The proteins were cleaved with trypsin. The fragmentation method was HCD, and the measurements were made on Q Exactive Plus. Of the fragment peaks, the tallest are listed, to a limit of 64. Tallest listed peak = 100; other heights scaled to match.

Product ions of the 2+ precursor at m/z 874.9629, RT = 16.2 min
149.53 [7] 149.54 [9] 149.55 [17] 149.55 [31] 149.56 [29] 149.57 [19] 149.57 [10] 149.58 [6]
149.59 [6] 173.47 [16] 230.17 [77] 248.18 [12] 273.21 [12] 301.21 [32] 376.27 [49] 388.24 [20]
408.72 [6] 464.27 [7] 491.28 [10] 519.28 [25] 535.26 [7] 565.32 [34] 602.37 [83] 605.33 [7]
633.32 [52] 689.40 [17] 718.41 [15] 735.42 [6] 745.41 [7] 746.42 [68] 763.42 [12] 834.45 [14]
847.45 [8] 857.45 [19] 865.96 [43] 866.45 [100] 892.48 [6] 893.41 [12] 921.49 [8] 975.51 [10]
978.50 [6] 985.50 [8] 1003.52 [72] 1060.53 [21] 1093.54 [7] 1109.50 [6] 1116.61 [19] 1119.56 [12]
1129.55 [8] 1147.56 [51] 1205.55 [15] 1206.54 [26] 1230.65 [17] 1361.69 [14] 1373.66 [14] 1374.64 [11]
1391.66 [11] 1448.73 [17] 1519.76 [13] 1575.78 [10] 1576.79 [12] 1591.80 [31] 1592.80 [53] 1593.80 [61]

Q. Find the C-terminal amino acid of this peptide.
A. Lysine, i.e. K.

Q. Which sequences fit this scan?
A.
1. (+229.16)-ASMNLEQGSPEK(+229.16)	high, 99%

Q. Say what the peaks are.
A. {"866.45": "precursor-NH3²⁺", "602.37": "y3", "230.17": "cleaved tag", "1003.52": "b7", "633.32": "b4", "1147.56": "b9", "376.27": "y1", "865.96": "precursor-H2O²⁺", "301.21": "b1", "519.28": "b3", "1060.53": "b8", "388.24": "b2", "1116.61": "y8", "689.40": "y4", "1448.73": "y11", "1230.65": "y9", "1373.66": "b11", "1361.69": "y10", "273.21": "a1", "1119.56": "a9", "975.51": "a7", "491.28": "a3", "985.50": "b7-H2O", "1129.55": "b9-H2O", "605.33": "a4"}

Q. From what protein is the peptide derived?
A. Mitochondrial import receptor subunit-like protein (CTHT_0062880, G0SE88, Chaetomium thermophilum), residues 376 to 387.

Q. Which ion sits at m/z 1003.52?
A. The peak at m/z 1003.52 belongs to b7, i.e. the first 7 residues (ASMNLEQ), charge 1+.

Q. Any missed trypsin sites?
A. Missed sites: 0.